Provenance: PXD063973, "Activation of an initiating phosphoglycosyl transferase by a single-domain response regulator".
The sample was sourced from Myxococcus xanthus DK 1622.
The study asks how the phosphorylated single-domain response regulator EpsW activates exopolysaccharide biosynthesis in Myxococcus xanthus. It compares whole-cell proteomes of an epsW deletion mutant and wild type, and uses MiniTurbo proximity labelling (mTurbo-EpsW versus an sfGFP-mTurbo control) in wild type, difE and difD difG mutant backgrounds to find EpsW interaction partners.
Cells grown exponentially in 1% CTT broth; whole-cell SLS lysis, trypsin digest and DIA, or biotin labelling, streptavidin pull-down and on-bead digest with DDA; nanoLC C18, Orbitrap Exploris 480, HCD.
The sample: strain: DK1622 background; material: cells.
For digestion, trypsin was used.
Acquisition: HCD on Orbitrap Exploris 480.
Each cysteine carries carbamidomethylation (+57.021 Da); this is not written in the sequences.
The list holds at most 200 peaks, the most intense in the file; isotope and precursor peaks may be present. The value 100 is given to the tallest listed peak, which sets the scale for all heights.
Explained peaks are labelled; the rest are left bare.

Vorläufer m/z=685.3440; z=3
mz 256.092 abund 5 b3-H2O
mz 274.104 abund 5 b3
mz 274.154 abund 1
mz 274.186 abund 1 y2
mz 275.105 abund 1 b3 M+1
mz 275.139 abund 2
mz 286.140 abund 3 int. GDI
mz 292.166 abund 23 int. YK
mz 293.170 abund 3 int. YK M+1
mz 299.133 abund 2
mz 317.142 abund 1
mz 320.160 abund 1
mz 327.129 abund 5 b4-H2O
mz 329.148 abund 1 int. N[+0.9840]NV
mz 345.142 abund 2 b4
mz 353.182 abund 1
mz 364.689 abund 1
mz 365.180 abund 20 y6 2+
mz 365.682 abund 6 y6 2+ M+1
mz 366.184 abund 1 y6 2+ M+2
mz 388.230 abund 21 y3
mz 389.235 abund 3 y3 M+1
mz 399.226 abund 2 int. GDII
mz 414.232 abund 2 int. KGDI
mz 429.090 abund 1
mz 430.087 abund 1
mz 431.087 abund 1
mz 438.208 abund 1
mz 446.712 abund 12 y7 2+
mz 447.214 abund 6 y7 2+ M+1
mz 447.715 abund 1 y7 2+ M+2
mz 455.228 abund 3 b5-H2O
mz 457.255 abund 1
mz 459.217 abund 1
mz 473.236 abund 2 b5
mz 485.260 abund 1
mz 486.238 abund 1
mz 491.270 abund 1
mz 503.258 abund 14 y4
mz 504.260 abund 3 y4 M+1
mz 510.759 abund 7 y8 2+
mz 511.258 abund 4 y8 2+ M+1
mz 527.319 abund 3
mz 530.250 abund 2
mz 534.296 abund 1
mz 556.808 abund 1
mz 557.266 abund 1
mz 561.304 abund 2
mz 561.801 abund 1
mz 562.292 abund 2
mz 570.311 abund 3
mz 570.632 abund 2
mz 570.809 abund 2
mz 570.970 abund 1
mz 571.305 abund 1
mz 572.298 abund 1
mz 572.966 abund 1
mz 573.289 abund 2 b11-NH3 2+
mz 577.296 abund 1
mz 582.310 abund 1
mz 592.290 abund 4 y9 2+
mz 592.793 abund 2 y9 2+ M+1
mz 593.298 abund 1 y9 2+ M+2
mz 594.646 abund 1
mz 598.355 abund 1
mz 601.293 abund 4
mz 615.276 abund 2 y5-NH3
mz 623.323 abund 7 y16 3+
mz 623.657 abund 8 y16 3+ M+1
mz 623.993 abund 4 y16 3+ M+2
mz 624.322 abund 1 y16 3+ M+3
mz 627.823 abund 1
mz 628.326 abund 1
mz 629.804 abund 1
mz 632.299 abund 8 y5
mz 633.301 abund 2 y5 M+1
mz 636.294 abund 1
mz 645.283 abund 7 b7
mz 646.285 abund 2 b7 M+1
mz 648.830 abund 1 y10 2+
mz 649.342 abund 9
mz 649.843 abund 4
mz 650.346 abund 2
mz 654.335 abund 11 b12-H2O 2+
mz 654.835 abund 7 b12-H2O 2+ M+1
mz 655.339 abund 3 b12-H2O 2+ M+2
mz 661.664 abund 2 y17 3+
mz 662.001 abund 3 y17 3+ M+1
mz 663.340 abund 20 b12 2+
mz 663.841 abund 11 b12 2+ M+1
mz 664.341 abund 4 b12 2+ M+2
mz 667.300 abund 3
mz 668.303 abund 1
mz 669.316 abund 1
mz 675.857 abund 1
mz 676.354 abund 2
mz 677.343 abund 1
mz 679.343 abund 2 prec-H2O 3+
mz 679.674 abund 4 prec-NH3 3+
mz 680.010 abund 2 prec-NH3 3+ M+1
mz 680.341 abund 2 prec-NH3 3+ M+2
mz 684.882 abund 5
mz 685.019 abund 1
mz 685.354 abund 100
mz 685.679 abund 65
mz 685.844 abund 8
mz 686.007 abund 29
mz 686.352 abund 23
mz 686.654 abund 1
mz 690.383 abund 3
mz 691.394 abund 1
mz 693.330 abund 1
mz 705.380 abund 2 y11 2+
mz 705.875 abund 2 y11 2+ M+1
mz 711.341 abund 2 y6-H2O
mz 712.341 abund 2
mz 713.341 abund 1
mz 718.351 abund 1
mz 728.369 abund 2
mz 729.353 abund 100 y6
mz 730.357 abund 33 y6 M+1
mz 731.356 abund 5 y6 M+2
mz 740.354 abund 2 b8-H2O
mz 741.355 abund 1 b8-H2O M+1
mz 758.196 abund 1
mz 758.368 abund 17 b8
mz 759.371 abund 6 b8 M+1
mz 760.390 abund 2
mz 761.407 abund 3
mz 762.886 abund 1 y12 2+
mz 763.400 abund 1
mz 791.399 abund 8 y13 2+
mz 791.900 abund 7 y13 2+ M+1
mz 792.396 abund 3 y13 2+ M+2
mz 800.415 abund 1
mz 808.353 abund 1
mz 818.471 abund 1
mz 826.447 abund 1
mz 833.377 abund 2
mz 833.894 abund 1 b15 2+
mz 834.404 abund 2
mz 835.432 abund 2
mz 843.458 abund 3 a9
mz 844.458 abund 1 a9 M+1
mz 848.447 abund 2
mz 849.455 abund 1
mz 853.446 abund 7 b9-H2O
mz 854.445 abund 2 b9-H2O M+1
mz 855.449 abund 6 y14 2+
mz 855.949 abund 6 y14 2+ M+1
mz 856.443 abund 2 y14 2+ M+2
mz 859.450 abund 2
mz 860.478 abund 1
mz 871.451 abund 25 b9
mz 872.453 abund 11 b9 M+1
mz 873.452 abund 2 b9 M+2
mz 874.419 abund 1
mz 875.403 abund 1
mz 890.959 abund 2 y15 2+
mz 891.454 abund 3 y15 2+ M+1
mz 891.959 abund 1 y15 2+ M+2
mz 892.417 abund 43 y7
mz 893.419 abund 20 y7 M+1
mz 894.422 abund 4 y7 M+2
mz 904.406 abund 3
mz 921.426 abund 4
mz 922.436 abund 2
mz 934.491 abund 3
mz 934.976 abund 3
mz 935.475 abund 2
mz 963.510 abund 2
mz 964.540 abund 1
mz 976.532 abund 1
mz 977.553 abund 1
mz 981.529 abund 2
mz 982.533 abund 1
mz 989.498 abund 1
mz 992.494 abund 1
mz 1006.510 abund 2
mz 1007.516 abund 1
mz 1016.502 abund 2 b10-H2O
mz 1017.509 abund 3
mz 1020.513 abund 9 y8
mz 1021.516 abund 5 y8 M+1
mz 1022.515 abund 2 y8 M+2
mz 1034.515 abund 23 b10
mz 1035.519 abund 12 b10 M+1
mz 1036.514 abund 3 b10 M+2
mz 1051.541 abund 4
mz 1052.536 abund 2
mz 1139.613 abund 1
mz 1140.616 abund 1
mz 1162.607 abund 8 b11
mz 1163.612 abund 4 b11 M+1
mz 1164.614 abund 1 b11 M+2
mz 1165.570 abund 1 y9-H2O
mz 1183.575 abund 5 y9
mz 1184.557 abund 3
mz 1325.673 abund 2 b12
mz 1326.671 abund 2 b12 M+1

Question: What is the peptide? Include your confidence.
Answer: ADSAKGDIIYKYPEN[+0.9840]NVR
Posterior probability: 0.95